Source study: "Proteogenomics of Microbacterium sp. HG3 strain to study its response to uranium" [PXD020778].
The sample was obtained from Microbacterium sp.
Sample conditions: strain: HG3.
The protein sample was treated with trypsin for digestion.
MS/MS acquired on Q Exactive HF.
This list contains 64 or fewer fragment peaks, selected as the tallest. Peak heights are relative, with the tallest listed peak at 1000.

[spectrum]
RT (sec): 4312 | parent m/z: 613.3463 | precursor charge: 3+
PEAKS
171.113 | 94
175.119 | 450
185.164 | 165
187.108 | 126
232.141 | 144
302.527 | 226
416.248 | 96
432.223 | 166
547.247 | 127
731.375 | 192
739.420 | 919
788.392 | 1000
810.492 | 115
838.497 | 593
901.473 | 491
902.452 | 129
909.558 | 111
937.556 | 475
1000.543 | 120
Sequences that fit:
#1 RAIAAGAAGVVIGALDAEGR (confidence 90%)
PTMs: none; Calculated mass: 1837.0170 Da; Mass error: +0.0 ppm; Cleavages seen: 9 of 19
Assignments: 171.113 -> internal-IG, 175.119 -> y1, 232.141 -> y2, 432.223 -> y4, 547.247 -> y5, 731.375 -> y7, 739.420 -> b9, 788.392 -> y8, 810.492 -> a10, 838.497 -> b10, 901.473 -> y9, 909.558 -> a11, 937.556 -> b11, 1000.543 -> y10